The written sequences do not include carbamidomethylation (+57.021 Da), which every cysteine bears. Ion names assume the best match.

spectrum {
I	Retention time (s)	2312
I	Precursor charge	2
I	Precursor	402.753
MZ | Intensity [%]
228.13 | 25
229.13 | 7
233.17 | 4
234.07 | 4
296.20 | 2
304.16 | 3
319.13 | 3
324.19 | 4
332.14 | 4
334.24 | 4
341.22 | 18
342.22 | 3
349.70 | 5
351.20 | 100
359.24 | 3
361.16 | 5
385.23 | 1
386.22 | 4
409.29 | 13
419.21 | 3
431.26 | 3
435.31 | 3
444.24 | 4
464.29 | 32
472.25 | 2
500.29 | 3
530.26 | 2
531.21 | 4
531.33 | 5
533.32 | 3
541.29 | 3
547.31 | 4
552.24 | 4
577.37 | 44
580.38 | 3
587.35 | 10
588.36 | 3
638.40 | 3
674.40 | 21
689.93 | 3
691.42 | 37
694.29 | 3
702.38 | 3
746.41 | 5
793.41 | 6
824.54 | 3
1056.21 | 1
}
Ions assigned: 351.20: y3 +FGK | 464.29: y4 +I | 577.37: y5 +L | 691.42: y6 +N | 228.13: b2 +LN | 341.22: b3 +L | 674.40: y6-NH3 | 324.19: b3-NH3
Potential peptides:
- LNLIFGK | 98%
Monoisotopic mass: 803.4905 Da
Matched intensity: 65%
Cleavages seen: 4 of 6
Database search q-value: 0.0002
Neutral mass: 803.491 Da

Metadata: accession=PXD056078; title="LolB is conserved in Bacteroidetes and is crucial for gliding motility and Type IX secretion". Origin (species): Flavobacterium johnsoniae. Proteolysis was carried out with trypsin. Acquisition was done on timsTOF Pro.